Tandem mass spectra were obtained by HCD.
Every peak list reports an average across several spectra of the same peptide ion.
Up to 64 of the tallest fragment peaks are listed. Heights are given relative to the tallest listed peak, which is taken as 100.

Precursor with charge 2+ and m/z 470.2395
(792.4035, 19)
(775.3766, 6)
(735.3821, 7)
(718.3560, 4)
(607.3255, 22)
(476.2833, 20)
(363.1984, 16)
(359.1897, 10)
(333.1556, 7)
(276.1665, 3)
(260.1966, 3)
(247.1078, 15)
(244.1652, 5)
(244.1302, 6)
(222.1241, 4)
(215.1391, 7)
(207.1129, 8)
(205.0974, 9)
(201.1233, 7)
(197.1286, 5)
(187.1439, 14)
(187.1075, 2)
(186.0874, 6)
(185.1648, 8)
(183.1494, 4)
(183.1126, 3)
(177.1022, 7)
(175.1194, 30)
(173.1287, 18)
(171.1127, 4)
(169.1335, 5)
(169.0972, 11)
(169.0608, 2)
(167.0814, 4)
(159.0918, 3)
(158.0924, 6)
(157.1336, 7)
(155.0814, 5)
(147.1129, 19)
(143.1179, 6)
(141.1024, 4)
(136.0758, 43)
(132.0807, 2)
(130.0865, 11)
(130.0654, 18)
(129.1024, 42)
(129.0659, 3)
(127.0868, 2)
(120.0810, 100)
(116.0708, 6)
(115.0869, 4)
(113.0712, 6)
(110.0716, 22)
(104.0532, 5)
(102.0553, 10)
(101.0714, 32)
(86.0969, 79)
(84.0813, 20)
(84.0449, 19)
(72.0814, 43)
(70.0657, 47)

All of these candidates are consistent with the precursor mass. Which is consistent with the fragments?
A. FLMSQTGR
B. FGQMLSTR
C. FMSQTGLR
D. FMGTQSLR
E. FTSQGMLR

Candidate B: FGQMLSTR. Matches among the b and y ions: 2 for A, 9 for B, 2 for C, 2 for D and 3 for E.

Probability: 99%
Marked peaks: 120.0810 = imm(F), 86.0969 = imm(L/I), 101.0714 = imm(Q), 175.1194 = y1, 607.3255 = y5, 476.2833 = y4, 792.4035 = y7, 84.0449 = imm(Q-NH3), 173.1287 = internal LS-CO, 363.1984 = y3, 359.1897 = y6-H2O++, 205.0974 = b2, 201.1233 = internal LS, 333.1556 = b3, 177.1022 = a2, 735.3821 = y6, 186.0874 = internal GQ, 158.0924 = y1-NH3, 775.3766 = y7-NH3, 104.0532 = imm(M), 718.3560 = y6-NH3, 276.1665 = y2, 183.1126 = internal LS-H2O